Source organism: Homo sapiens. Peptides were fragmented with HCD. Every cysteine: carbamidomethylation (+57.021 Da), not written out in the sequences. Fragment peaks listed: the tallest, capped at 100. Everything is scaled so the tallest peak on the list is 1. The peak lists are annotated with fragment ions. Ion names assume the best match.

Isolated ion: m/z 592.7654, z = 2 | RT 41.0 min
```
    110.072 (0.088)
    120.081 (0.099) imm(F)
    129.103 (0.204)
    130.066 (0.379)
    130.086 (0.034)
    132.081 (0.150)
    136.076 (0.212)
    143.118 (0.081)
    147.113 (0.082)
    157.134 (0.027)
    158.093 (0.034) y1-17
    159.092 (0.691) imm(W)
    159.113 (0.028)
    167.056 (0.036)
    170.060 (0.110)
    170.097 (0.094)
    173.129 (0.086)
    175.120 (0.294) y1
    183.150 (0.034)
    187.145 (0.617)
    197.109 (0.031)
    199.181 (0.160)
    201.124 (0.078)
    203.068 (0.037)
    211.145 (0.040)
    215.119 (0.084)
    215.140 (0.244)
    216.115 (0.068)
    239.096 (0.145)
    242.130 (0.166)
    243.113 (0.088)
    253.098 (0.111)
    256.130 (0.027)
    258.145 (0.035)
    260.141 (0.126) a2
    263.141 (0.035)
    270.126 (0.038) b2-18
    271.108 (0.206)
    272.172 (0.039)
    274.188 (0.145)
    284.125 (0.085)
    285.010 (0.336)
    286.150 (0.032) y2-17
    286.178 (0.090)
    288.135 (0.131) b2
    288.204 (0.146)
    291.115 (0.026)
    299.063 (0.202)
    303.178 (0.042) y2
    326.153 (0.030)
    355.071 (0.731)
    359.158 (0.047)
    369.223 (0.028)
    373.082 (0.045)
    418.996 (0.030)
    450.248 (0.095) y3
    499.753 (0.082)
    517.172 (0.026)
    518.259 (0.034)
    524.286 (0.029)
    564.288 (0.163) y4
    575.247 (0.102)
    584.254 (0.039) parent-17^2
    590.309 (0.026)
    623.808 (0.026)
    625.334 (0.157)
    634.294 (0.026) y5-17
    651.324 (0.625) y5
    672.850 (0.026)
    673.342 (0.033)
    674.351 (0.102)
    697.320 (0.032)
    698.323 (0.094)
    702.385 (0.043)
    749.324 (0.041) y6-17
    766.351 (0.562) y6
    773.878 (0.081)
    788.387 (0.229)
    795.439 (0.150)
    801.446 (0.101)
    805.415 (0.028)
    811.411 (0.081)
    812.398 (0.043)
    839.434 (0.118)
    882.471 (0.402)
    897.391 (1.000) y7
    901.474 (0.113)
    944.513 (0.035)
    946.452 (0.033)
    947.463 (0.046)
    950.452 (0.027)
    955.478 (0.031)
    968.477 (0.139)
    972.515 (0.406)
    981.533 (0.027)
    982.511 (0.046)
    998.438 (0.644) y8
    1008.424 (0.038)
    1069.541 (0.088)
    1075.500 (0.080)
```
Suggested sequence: WTMDSNFQR
Reliability: very high, 99%
Formula: C51H73N15O16S
Precursor mass error: +6.9 ppm
Intensity explained: 34%
Cleavages seen: 8 of 8
Protein: BMP/retinoic acid-inducible neural-specific protein 3 (BRINP3, Q76B58)
Taxon: Homo sapiens
Neutral mass: 1183.516 Da